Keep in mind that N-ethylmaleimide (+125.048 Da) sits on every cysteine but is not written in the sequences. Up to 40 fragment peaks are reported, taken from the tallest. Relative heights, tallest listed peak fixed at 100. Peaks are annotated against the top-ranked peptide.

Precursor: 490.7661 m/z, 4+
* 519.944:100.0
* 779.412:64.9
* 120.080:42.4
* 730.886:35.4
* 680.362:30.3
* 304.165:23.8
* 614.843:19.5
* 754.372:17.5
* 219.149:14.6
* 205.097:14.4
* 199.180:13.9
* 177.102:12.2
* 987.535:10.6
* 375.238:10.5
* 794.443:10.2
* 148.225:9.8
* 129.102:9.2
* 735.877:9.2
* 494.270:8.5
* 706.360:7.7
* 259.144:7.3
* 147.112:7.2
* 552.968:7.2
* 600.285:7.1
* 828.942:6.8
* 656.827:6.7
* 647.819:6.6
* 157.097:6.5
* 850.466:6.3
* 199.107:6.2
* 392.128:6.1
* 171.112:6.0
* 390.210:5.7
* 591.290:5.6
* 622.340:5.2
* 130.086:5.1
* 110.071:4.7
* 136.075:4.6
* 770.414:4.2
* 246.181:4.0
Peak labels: [(147.112, "y1 +K"), (246.181, "y2 +V"), (987.535, "y9"), (494.270, "y9²⁺"), (614.843, "y12²⁺ +GAL"), (680.362, "y13²⁺ +M"), (730.886, "y14²⁺ +T"), (779.412, "y15²⁺ +P"), (519.944, "y15³⁺"), (828.942, "y16²⁺ +V"), (552.968, "y16³⁺"), (157.097, "b2 +VG"), (304.165, "b3 +F"), (130.086, "y1-NH3"), (770.414, "y15-H2O²⁺"), (129.102, "a2"), (171.112, "internal PT-CO"), (177.102, "internal GF-CO"), (199.107, "internal PT"), (205.097, "internal GF"), (110.071, "imm H"), (120.080, "imm F")]
Top hit: VGFVPTMGALHD(-h2o)GHLSLVK
P(correct): 45%
Also possible: VGFVPTMGALHDGHLS(-h2o)LVK 35%
Neutral mass: 1959.035 Da

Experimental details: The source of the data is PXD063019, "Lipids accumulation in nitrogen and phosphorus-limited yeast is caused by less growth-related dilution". Species in the dataset: Yarrowia lipolytica and Rhodotorula toruloides. Sample conditions: strain: IFO0880; material: cells; method: label-free data-dependent acquisition, Orbitrap Fusion Lumos. Digestion of the proteins employed trypsin. The method of fragmentation was HCD.